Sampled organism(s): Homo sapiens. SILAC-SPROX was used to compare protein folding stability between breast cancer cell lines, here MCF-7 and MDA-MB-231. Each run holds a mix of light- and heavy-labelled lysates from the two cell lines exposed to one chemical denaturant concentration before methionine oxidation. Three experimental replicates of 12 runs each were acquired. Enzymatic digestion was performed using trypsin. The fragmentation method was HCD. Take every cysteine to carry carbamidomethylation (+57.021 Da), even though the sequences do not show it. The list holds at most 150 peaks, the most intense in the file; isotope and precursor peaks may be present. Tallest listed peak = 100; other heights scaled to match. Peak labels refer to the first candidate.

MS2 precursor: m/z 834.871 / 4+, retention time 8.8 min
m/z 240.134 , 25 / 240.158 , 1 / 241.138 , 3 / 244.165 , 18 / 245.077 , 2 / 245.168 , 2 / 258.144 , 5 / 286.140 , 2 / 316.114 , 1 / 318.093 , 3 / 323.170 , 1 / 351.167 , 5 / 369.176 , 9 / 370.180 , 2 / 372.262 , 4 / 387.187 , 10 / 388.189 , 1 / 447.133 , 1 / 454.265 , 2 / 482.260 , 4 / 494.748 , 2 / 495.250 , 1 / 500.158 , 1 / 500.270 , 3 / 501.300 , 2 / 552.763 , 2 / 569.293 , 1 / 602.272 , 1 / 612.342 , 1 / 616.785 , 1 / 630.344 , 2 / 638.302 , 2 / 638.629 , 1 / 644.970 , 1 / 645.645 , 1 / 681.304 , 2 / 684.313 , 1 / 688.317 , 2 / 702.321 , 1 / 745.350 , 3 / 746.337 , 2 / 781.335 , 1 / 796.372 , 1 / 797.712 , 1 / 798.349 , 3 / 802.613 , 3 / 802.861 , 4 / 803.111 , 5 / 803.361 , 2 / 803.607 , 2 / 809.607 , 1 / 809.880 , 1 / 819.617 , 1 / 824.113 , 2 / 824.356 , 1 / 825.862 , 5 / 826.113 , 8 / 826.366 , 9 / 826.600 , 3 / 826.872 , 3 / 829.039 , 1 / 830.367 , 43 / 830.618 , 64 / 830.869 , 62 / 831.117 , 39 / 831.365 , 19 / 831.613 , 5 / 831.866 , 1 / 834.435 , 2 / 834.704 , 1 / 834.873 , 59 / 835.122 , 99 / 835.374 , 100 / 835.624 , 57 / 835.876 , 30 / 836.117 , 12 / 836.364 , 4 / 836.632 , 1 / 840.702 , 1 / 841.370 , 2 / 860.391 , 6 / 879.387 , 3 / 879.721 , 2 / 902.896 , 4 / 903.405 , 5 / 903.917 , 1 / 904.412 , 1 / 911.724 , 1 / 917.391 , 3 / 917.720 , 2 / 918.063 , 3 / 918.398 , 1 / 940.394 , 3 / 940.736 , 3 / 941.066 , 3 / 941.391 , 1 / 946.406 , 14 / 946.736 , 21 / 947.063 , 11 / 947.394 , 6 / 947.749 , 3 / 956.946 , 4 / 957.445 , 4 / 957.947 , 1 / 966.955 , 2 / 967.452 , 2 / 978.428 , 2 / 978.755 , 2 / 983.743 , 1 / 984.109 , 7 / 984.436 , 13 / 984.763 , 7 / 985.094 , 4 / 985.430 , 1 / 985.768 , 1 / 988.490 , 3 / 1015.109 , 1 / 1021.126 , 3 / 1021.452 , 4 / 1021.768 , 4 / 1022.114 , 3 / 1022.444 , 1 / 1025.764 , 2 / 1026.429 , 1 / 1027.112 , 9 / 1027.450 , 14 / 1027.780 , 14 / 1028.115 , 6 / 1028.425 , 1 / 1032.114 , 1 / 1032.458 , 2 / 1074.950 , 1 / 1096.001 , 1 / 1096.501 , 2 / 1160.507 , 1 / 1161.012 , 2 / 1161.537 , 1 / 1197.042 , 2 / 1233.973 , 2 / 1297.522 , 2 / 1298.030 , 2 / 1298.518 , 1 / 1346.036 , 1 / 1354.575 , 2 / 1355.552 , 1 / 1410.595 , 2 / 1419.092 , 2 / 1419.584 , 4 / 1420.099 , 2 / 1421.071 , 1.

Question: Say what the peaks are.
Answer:
mz,ion
244.165,y2
372.262,y3
501.300,y4
630.344,y5
860.391,y7
988.490,y8
494.748,y8(2+)
616.785,y10(2+)
681.304,y11(2+)
809.880,y13(2+)
902.896,y15(2+)
602.272,y15(3+)
966.955,y16(2+)
644.970,y16(3+)
1096.001,y18(2+)
1160.507,y19(2+)
840.702,y21(3+)
917.391,y23(3+)
1419.092,y24(2+)
984.109,y25(3+)
1027.112,y26(3+)
802.613,y27(4+)
258.144,b2
387.187,b3
500.270,b4
702.321,b6
946.406,b8
826.366,b21(3+)
612.342,y5-H2O
1410.595,y24-NH3(2+)
240.134,b2-H2O
369.176,b3-H2O
482.260,b4-H2O
569.293,b5-H2O
684.313,b6-H2O
918.398,a8
830.367,p-H2O(4+)
830.618,p-NH3(4+)
834.873,p(4+)
245.077,int DE
316.114,int DEA
318.093,int SDD
447.133,int SDDE
241.138,b2-H2O isotope
245.168,y2 isotope
370.180,b3-H2O isotope
388.189,b3 isotope
495.250,y8(2+) isotope
802.861,y27(4+) isotope
803.111,y27(4+) 2nd isotope
803.361,y27(4+) 3rd isotope
830.869,p-NH3(4+) isotope
831.117,p-NH3(4+) 2nd isotope
831.365,p-NH3(4+) 3rd isotope
835.122,p(4+) isotope
835.374,p(4+) 2nd isotope
835.624,p(4+) 3rd isotope
903.405,y15(2+) isotope
917.720,y23(3+) isotope
967.452,y16(2+) isotope
984.436,y25(3+) isotope
984.763,y25(3+) 2nd isotope
985.094,y25(3+) 3rd isotope
1027.450,y26(3+) isotope
1027.780,y26(3+) 2nd isotope
1028.115,y26(3+) 3rd isotope
1096.501,y18(2+) isotope
1161.012,y19(2+) isotope
1419.584,y24(2+) isotope

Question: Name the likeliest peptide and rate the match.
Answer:
#1 EKEISDDEAEEEKGEKEEEDKDDEEKPK	99%